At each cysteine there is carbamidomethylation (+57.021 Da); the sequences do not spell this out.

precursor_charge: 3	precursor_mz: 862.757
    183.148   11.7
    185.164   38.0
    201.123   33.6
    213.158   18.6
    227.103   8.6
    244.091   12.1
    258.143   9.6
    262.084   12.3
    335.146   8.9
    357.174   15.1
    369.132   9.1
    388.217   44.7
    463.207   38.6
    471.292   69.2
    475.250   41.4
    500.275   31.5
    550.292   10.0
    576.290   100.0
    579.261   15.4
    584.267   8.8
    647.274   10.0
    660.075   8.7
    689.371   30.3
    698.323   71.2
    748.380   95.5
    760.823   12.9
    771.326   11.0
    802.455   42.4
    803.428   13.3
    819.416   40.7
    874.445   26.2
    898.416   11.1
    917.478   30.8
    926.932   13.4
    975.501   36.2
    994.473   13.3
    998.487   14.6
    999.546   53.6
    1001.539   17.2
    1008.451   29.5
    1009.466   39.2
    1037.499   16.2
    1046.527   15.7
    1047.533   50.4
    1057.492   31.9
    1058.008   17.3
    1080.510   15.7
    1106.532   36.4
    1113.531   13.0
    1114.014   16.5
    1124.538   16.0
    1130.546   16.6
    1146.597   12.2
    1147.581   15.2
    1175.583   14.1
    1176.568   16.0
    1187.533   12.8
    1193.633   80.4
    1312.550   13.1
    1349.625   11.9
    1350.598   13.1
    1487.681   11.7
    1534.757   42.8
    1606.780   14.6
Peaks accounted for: y2 +CR = 335.146, y3 +Q = 463.207, y4 +I = 576.290, y5 +L = 689.371, y6 +L = 802.455, y7 +D = 917.478, y8 +E = 1046.527, y9 +E = 1175.583, y12 +PYV = 1534.757, y19++ = 1187.533, b2 +LV = 213.158, a2 = 185.164, internal CHA = 369.132
Call: LVTCPICHAPYVEEDLLIQCR (prob. 0.99)
Mods: only the fixed ones
Chemical formula: C112H180N30O34S3
Matched intensity: 24%
Precursor neutral mass: 2585.249 Da
Order taken from the database: L1-V2, T3-A9, P10-V12, C20-R21

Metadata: Sample: Homo sapiens. Sample details: strain: K562; treatment: none (nuclear proteome); extract: nuclear extract, FASP digest; method: label-free, SAX fractionation; fraction: SAX pH 6. Peptides were fragmented with HCD.